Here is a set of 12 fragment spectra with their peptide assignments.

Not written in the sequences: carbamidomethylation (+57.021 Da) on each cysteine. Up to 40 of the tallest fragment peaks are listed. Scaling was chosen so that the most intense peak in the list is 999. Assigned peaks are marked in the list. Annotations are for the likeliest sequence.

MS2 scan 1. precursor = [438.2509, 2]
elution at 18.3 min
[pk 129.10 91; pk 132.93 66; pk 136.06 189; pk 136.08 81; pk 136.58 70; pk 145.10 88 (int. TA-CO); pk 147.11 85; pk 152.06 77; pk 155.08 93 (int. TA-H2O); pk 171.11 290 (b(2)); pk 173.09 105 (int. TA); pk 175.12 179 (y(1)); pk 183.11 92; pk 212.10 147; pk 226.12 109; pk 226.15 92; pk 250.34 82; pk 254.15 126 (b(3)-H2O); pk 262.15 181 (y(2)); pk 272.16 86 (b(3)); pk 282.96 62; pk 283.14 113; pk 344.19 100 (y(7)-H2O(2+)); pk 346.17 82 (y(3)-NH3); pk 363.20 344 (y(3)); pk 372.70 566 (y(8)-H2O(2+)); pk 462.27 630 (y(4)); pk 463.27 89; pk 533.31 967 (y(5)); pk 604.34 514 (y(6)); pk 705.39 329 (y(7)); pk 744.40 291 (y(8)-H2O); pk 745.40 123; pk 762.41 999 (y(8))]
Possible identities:
1) IGTAAVTSR | 99%
PTMs: none
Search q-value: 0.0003

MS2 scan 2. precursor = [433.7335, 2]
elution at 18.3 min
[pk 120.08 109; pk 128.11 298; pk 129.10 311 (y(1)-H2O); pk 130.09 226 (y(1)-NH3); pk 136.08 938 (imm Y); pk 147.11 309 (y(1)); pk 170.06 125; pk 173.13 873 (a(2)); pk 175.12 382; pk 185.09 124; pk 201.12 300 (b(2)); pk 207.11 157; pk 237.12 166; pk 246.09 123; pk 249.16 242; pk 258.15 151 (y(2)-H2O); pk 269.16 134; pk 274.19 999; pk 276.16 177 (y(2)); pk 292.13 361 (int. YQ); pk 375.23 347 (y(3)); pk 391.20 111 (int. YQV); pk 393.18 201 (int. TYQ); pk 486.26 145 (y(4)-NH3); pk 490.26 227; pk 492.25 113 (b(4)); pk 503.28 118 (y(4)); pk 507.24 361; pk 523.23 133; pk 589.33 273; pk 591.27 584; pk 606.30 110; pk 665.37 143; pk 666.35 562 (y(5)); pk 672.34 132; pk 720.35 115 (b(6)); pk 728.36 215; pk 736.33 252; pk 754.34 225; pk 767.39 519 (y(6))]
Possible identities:
1) VTYQVEK | 99%
PTMs: none
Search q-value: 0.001

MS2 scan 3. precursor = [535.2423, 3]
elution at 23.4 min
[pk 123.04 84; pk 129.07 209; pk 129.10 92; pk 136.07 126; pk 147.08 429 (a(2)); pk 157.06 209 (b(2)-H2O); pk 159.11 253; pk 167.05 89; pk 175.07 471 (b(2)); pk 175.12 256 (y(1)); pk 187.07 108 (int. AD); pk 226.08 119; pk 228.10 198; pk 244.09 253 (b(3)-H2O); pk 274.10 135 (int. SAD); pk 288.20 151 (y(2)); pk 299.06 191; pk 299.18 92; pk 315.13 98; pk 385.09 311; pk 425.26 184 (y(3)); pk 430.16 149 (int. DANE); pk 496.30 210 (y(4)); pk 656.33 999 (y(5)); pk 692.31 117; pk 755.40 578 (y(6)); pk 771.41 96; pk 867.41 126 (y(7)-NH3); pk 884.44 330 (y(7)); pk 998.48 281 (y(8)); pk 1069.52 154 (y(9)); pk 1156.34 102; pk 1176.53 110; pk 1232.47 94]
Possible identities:
1) SSSSADANEVCAHIR | 99%
PTMs: only the fixed ones
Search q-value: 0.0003

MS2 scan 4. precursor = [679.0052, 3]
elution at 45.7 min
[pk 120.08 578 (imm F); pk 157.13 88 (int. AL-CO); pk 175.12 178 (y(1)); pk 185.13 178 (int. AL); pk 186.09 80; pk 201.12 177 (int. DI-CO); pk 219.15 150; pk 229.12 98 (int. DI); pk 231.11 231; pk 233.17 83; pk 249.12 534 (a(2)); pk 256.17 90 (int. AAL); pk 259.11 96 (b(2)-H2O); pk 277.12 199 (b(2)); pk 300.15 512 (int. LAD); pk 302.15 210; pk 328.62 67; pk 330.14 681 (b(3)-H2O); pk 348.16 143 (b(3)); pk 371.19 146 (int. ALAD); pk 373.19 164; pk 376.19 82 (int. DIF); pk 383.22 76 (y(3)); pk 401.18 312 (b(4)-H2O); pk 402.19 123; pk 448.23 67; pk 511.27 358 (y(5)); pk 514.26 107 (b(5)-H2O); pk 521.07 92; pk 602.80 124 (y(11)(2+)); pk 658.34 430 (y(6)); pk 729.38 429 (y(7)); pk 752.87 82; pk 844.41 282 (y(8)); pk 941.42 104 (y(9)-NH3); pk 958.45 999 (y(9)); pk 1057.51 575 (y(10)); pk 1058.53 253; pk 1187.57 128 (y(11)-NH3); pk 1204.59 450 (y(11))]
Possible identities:
1) EFAALADIFVNDAFGAAHR | 99%
PTMs: none
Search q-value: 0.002

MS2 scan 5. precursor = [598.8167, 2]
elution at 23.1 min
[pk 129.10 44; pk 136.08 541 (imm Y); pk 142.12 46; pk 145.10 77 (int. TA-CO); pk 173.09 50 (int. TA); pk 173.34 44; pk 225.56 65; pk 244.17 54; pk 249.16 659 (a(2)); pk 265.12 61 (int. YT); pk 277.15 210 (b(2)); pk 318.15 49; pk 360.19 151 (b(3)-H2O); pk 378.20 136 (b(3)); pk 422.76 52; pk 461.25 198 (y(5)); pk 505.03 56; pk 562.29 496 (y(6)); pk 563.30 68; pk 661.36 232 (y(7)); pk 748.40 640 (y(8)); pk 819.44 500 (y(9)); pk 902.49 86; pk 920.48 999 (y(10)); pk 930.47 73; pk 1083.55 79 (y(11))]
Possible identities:
1) LYTASVTATGGR | 99%
PTMs: none
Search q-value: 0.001

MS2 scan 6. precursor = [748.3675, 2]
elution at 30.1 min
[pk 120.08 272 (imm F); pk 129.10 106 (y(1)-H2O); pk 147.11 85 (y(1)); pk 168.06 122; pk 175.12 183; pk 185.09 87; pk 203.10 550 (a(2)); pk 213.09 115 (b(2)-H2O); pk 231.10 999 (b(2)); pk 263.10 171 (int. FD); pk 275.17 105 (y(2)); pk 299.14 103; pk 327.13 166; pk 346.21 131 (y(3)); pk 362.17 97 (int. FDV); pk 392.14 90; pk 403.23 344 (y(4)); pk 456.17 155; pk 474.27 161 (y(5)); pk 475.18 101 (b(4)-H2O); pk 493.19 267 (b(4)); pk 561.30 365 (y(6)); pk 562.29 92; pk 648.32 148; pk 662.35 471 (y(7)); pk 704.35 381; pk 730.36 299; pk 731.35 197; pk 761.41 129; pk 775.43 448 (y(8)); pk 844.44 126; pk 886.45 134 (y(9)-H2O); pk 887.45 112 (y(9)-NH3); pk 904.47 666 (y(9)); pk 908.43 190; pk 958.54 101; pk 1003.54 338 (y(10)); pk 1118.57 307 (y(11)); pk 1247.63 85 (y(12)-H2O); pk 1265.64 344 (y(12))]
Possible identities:
1) TEFDVELTSAGAQK | 99%
PTMs: none
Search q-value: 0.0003

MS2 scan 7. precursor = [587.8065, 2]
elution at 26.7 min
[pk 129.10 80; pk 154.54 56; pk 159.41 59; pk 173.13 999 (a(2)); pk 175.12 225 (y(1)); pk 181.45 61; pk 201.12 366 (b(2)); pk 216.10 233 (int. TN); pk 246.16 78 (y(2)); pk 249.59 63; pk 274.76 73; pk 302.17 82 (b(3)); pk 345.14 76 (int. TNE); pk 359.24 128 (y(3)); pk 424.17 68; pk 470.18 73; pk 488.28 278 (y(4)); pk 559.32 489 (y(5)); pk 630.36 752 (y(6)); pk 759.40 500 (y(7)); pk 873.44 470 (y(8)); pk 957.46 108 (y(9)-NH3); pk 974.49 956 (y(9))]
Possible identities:
1) SITNEAAEIAR | 99%
PTMs: none
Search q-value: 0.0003

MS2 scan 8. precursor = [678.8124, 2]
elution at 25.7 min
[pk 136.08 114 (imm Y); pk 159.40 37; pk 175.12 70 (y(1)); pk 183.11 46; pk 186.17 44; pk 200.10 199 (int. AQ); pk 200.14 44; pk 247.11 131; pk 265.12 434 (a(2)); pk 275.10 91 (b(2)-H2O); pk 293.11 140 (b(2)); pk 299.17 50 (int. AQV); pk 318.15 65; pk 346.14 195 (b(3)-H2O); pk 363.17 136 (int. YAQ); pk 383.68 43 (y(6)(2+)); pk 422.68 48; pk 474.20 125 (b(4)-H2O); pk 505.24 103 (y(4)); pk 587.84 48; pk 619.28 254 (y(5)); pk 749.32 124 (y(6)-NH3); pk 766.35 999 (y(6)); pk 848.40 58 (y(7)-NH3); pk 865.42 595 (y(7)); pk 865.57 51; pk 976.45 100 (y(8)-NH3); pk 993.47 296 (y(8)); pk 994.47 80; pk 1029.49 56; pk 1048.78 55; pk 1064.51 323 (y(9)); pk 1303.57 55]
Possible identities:
1) EYAQVFNSNER | 99%
PTMs: none
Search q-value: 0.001

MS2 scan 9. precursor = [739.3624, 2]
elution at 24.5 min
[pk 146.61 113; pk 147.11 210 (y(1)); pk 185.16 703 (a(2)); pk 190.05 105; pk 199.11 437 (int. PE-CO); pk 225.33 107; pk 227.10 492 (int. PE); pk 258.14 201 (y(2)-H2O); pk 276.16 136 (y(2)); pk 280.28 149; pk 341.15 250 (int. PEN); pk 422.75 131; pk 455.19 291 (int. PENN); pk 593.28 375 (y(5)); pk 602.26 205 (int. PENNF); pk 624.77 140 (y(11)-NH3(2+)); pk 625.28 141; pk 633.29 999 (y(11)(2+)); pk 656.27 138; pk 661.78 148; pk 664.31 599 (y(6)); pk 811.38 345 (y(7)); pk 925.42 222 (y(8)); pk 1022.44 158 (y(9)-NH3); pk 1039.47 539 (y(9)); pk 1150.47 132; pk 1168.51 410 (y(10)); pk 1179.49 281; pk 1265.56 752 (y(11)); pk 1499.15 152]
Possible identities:
1) IVPENNFASTEEK | 99%
PTMs: none
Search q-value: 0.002

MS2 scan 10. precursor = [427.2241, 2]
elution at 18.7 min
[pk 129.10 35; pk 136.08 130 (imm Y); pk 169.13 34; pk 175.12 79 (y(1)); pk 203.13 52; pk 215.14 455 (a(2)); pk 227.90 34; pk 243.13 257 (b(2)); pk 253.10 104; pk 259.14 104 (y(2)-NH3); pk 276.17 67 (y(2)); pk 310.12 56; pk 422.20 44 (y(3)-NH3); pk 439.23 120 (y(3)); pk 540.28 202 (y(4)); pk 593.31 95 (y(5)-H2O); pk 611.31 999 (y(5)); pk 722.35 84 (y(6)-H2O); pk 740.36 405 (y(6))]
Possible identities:
1) LEATYTR | 99%
PTMs: none
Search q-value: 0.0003

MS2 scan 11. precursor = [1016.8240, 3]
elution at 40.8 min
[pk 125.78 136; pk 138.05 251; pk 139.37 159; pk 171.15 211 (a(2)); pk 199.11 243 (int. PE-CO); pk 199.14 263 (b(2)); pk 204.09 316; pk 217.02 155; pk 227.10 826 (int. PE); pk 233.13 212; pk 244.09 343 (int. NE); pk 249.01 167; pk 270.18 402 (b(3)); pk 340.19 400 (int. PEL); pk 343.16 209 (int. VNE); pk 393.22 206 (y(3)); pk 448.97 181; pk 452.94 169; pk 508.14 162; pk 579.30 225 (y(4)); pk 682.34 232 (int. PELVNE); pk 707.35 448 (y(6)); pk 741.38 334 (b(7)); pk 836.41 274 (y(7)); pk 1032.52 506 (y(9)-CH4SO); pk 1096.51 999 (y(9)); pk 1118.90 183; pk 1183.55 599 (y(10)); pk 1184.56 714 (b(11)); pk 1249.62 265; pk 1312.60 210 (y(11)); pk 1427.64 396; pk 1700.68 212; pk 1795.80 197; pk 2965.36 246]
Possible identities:
1) VVAVNEELSDQPELVNESPYEGAWM[Oxidation]VK | 90%
PTMs: oxidation on M25
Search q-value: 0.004

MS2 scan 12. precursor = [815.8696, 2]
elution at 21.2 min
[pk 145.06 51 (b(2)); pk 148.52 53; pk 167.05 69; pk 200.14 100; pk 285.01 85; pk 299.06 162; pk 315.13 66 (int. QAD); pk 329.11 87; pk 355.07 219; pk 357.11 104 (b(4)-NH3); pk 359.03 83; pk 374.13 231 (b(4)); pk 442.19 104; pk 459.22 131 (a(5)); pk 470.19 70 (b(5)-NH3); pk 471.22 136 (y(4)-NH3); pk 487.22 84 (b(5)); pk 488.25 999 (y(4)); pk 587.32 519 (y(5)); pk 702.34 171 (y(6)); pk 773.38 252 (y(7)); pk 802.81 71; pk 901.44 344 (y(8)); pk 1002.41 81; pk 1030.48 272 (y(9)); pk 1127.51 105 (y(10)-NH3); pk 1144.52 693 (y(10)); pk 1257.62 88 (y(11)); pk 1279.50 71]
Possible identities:
1) SGDNINEQADVPSER | 99%
PTMs: none
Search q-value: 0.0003

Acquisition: The peptides result from digestion with trypsin. Instrument: Q Exactive HF, HCD.